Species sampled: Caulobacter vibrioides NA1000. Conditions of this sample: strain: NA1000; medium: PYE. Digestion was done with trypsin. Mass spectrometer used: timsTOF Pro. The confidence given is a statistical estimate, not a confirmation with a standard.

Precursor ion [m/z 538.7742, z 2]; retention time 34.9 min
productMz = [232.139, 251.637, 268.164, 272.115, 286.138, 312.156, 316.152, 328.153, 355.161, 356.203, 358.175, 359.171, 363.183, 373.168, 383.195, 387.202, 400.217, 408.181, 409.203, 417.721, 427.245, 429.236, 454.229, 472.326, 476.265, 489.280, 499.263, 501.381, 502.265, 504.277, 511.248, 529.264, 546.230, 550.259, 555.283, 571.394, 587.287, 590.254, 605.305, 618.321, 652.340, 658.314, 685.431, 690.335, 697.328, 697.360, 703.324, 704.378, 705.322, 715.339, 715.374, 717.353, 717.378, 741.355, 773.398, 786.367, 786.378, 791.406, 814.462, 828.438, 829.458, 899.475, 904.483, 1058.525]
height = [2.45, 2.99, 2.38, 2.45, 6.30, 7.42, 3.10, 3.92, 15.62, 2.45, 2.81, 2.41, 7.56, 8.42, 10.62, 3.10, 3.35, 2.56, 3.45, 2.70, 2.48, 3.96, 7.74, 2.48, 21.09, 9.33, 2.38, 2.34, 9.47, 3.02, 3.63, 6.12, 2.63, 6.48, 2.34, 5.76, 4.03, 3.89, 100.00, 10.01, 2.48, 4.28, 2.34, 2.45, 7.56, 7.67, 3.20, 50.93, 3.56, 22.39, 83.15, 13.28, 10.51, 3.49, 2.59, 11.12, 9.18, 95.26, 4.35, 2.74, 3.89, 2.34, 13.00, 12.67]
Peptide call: GDLSVELMGR, 0.99
Modified residues: none | Calculated mass: 1075.5332 Da | Precursor error: +0.6 ppm | Organism: Caulobacter vibrioides | Precursor neutral mass: 1075.534 Da | Residues whose order the peaks leave open: G1-D2, G9-R10
Fragment assignments:
232.14: y2
286.14: b3
316.15: int. DLS
355.16: b4-H2O
363.18: y3
373.17: b4
387.20: y7-H2O^2
429.24: int. LSVE
454.23: b5-H2O
476.27: y4
587.29: y5-H2O
605.31: y5
704.38: y6
773.40: y7-H2O
791.41: y7
904.48: y8